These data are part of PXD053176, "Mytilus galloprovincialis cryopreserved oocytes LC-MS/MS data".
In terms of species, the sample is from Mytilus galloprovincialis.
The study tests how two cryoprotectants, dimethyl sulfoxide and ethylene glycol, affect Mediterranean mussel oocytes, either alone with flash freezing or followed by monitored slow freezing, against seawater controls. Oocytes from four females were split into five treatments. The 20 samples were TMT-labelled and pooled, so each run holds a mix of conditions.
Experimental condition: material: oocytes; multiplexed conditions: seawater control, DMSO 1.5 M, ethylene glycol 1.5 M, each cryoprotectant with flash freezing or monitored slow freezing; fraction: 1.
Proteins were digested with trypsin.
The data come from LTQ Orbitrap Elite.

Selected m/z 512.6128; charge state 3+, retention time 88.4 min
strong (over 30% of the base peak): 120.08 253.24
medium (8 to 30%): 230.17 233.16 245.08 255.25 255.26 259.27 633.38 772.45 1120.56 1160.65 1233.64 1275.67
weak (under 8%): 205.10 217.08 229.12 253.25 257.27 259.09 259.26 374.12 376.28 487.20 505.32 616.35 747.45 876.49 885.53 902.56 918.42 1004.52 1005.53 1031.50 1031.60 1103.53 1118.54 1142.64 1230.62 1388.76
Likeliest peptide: FLDEEIRQEK[TMT6plex] (confident)
Theoretical neutral mass: 1534.8194 Da
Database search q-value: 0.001
Observed mass: 1534.817 Da
Fragment annotation: y1 at 376.28; y2 at 505.32; y3 at 633.38; y5 at 902.56; y6 at 1031.60; y7 at 1160.65; y8 at 1275.67; y9 at 1388.76; y3-NH3 at 616.35; y4-NH3 at 772.45; y5-NH3 at 885.53; y7-H2O at 1142.64; a2 at 233.16; internal DE-CO at 217.08; internal LD at 229.12; internal DE at 245.08; internal EE at 259.09; internal DEE at 374.12; internal LDEE at 487.20; immonium F at 120.08; tag ion at 230.17